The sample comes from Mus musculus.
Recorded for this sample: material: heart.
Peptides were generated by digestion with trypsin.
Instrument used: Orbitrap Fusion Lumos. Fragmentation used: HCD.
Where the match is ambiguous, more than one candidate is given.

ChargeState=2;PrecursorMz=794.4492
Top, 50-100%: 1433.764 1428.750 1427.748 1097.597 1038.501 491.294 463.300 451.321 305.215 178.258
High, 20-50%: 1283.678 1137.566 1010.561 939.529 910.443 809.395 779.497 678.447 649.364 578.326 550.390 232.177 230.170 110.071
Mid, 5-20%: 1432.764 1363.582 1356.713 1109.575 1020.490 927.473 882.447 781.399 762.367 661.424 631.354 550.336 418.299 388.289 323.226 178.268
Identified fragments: 451.321 (y1), 550.390 (y2), 678.447 (y3), 779.497 (y4), 939.529 (y5), 1010.561 (y6), 1097.597 (y7), 491.294 (b1), 578.326 (b2), 649.364 (b3), 809.395 (b4), 910.443 (b5), 1038.501 (b6), 1137.566 (b7), 661.424 (y3-NH3), 631.354 (b3-H2O), 1020.490 (b6-H2O), 463.300 (a1), 550.336 (a2), 781.399 (a4), 882.447 (a5), 1109.575 (a7), 305.215 (tag ion)
Assignment: [+304.2071]-WSAC[+57.0215]TQVK[+304.2071]
Confidence in the match: 99%
Modifications: a TMTpro tag on the N-terminus, carbamidomethylation on C4 and a TMTpro tag on K8; Calculated monoisotopic mass: 1586.8736 Da; Intensity explained: 59%; Measured neutral mass: 1586.884 Da; Order not fixed by the main ion series: none